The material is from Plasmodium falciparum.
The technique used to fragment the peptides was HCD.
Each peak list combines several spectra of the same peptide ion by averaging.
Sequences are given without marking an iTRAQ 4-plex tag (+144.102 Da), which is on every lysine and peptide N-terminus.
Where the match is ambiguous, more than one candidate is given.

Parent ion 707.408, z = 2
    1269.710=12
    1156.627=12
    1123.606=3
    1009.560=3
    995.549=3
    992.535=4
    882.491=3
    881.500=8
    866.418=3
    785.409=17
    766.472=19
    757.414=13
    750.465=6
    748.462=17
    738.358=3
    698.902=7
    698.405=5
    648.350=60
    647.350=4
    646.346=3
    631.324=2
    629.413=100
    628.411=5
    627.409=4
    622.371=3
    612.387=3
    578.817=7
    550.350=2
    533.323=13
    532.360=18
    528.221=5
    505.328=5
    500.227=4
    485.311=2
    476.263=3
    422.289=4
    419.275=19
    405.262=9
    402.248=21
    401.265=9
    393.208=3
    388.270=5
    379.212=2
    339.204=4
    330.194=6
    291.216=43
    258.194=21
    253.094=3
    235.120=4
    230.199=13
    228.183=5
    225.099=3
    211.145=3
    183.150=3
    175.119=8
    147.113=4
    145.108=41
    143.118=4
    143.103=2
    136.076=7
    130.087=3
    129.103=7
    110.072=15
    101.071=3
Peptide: IFQDHPLQK 0.99
PTMs: only the fixed ones
Theoretical neutral mass: 1412.8020 Da
Share of listed intensity explained: 81%
Cleavages seen: 8 of 8
Order not fixed by the main ion series: none
Peak assignments:
  101.071 immonium Q
  110.072 immonium H
  145.108 cleaved tag
  183.150 PL-CO internal
  211.145 PL internal
  225.099 DH-CO internal
  230.199 a1
  235.120 HP internal
  253.094 DH internal
  258.194 b1
  291.216 y1
  339.204 PLQ internal
  393.208 b5²⁺
  401.265 y2-H2O
  402.248 y2-NH3
  405.262 b2
  419.275 y2
  476.263 HPLQ internal
  505.328 a3
  528.221 FQDH internal
  532.360 y3
  533.323 b3
  578.817 y8²⁺
  612.387 y4-NH3
  629.413 y4
  631.324 b4-NH3
  648.350 b4
  698.405 parent-H2O²⁺
  698.902 parent-NH3²⁺
  757.414 a5
  766.472 y5
  785.409 b5
  881.500 y6
  882.491 y6 13C
  992.535 y7-NH3
  995.549 b7
  1009.560 y7
  1123.606 b8
  1156.627 y8